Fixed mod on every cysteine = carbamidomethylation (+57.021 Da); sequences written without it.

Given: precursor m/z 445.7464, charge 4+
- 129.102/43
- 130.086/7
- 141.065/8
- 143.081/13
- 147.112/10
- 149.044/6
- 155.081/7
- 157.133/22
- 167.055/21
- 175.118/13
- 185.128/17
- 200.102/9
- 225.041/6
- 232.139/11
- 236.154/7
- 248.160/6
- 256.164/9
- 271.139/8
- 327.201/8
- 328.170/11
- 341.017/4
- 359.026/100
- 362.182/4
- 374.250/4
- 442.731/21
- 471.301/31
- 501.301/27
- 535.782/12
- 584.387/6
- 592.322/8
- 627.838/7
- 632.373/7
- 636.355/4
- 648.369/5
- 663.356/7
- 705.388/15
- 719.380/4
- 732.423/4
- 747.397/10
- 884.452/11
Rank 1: LAAAQAALSVHDGKGAATK
P(correct): 99%
Mass error: -4.2 ppm; Intensity explained: 42%; Cleavages seen: 12 of 18; Precursor neutral mass: 1778.956 Da; Order not fixed by the main ion series: L1-A2, S9-V10, G13-A17
Interpreted peaks: 147.11: y1 | 248.16: y2 | 632.37: y7 | 747.40: y8 | 884.45: y9 | 442.73: y9²⁺ | 535.78: y11²⁺ | 592.32: y12²⁺ | 627.84: y13²⁺ | 663.36: y14²⁺ | 185.13: b2 | 256.16: b3 | 327.20: b4 | 129.10: y1-H2O | 130.09: y1-NH3 | 157.13: a2 | 200.10: int. GAA | 271.14: int. AAQ

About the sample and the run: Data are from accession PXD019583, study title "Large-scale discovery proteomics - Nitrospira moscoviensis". Origin (species): Nitrospira moscoviensis. Protease for the digest: trypsin. Instrument: Q Exactive.